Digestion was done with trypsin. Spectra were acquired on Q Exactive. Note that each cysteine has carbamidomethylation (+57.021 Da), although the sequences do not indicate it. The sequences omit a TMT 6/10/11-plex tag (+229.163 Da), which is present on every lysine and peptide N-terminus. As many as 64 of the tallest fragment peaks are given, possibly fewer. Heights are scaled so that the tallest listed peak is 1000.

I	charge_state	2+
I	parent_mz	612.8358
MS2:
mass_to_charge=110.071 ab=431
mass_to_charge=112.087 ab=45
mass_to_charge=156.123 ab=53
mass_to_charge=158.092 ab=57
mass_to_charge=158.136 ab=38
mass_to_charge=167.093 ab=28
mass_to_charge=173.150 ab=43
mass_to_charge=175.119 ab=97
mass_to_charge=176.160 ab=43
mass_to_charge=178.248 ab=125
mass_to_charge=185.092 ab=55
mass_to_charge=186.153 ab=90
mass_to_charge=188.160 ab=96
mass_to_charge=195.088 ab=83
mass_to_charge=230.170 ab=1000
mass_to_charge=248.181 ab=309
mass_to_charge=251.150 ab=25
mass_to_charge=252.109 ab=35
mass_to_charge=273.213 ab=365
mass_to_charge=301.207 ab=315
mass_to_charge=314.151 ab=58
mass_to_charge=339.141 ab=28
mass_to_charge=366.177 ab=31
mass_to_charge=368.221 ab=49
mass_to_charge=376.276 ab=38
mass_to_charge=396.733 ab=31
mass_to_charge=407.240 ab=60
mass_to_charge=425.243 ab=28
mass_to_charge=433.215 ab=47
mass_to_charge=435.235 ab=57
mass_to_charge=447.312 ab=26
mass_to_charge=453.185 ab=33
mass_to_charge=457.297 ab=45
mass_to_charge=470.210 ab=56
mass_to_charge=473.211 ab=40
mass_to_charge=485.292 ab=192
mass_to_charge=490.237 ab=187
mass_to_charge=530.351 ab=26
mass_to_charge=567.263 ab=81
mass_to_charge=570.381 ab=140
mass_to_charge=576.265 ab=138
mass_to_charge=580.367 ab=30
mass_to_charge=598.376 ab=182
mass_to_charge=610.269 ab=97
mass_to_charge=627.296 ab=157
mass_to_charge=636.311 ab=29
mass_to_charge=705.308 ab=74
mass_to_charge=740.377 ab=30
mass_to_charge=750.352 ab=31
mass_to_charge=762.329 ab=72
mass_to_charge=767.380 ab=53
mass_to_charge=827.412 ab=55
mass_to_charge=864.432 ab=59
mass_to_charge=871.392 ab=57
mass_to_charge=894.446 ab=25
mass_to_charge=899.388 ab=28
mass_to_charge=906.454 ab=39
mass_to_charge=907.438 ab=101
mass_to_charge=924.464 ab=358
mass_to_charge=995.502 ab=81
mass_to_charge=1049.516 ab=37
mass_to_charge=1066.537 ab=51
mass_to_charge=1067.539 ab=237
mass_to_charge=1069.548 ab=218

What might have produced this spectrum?
APSIHGGSGGR, almost certain

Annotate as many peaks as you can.
175.12: y1, 433.22: y5, 490.24: y6, 627.30: y7, 314.15: y7++, 740.38: y8, 827.41: y9, 924.46: y10, 301.21: b1, 485.29: b3, 598.38: b4, 368.22: b5++, 396.73: b6++, 425.24: b7++, 158.09: y1-NH3, 473.21: y6-NH3, 610.27: y7-NH3, 906.45: y10-H2O, 907.44: y10-NH3, 580.37: b4-H2O, 273.21: a1, 457.30: a3, 570.38: a4, 167.09: internal HG-CO, 185.09: internal PS, 195.09: internal HG, 251.15: internal IH, 252.11: internal HGG, 339.14: internal HGGS, 435.24: internal PSIH, 110.07: immonium H, 112.09: immonium R-NH3, 230.17: whole tag